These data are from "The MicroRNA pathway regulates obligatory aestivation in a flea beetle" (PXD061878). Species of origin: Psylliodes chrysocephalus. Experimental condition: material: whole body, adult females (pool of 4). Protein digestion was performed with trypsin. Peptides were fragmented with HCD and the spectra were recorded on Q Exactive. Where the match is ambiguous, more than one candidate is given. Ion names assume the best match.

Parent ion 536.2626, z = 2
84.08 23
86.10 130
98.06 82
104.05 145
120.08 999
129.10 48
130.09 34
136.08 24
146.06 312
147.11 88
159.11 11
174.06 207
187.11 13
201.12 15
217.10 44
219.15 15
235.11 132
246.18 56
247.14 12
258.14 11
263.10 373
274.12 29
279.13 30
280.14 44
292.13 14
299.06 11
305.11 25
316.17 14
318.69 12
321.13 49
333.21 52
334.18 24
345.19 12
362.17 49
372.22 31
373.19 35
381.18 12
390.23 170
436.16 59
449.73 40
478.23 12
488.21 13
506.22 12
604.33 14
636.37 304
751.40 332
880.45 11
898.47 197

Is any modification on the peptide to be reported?
Yes, this peptide carries acetylation on the N-terminus.

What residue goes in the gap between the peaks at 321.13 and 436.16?
A gap of 115.03 fits aspartate (D), residue mass 115.03.

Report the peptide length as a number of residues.
9 residues long.

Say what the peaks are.
y1 (147.11); y2 (246.18); y3 (333.21); y4 (390.23); y6 (636.37); y6^2+ (318.69); y7 (751.40); y8 (898.47); y8^2+ (449.73); b1 (174.06); b2 (321.13); b3 (436.16); y1-H2O (129.10); y1-NH3 (130.09); y4-H2O (372.22); y4-NH3^2+ (187.11); y8-H2O (880.45); a1 (146.06); internal VF-CO (219.15); internal FD-CO (235.11); internal VF (247.14); internal FD (263.10); internal FGS-H2O (274.12); internal FGS (292.13); internal FDV (362.17); imm. K-NH3 (84.08); imm. M (104.05); imm. F (120.08)

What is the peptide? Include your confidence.
[Acetyl]-MFDVFGSVK (prob. 99%)

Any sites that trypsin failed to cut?
Zero missed sites.

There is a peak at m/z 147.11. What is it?
m/z 147.11 represents y1, namely the last residue (K), charge 1+.

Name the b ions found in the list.
b1, b2 and b3.